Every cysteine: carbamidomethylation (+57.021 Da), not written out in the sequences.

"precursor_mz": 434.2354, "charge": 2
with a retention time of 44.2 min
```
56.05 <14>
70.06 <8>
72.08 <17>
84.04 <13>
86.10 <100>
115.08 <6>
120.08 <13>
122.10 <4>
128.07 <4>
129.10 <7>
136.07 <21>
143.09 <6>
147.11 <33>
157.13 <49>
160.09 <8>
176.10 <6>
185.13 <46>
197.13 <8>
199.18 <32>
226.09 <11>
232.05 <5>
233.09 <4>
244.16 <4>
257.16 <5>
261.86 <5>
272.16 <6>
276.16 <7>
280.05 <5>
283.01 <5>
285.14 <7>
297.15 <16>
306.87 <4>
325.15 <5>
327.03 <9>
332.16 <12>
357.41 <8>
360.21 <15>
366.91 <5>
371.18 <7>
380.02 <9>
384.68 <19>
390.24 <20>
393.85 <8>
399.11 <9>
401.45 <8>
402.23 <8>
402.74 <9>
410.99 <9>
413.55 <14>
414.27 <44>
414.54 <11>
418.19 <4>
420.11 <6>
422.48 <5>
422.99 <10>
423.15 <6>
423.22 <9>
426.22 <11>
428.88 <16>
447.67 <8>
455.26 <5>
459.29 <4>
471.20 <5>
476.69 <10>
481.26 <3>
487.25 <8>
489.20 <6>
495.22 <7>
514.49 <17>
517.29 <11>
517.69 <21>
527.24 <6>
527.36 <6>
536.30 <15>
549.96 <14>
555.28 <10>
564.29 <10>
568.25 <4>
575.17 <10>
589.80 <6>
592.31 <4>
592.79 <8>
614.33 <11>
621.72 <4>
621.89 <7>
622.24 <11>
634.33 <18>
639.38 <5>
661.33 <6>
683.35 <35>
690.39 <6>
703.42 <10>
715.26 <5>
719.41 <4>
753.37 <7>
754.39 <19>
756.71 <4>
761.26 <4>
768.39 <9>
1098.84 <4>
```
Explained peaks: 147.11 is y1 +K, 276.16 is y2 +E, 423.22 is y3 +F, 536.30 is y4 +L, 683.35 is y5 +M[+15.9949], 754.39 is y6 +A, 185.13 is b2 +LA, 332.16 is b3 +M[+15.9949], 592.31 is b5 +LF, 157.13 is a2, 84.04 is immonium E-H2O, 86.10 is immonium L/I, 120.08 is immonium F
Proposed peptide: LAM[+15.9949]LFEK
Chance of being right: 0.99
Mods: oxidation on M3
Calculated mass: 866.4572 Da
Precursor mass error: -1.1 ppm
Share of listed intensity explained: 31%
Cleavages seen: 6 of 6
Source protein: 31 kDa ribonucleoprotein (L484_018949, W9RV57)
Precursor neutral mass: 866.456 Da
Residues whose order the peaks leave open: none

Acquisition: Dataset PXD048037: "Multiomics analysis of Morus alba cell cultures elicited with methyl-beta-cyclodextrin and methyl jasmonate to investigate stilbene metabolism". The sample originates from Morus alba. The protein sample was treated with trypsin for digestion. These are CID spectra acquired on 6550 iFunnel Q-TOF LC/MS.